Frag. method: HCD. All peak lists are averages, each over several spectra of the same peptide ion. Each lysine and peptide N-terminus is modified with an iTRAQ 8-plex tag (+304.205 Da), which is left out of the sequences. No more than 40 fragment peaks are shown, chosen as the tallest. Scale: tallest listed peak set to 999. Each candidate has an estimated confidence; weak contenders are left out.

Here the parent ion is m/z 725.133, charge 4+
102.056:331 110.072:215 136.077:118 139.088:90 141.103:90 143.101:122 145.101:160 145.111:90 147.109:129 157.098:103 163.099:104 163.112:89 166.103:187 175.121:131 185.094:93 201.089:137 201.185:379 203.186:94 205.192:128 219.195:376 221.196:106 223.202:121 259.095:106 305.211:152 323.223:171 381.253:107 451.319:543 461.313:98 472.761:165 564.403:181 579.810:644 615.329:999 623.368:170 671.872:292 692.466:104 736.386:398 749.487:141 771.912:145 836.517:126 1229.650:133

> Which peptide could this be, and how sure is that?
RPPSSDVDAIEAENFESGGALK
ID confidence: 99%
Competing matches: none in contention

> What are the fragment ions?
mz,ion
102.056,immonium E
157.098,int. PS-CO
185.094,int. PS
201.089,int. EA
305.211,cleaved tag
451.319,y(1)
461.313,b(1)
472.761,b(6)++
564.403,y(2)
579.810,b(8)++
615.329,b(9)++
671.872,b(10)++
692.466,y(4)
736.386,b(11)++
749.487,y(5)
771.912,b(12)++
836.517,y(6)
1229.650,b(9)

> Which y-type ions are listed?
y1, y2, y4, y5 and y6.

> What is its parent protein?
ECF RNA polymerase sigma-E factor (rpoE, P0AGB6), residues 92 to 113.

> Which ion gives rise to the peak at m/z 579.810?
Ion: b(8)++. m/z: 579.810. Corresponds to the first 8 residues (RPPSSDVD), charge 2+.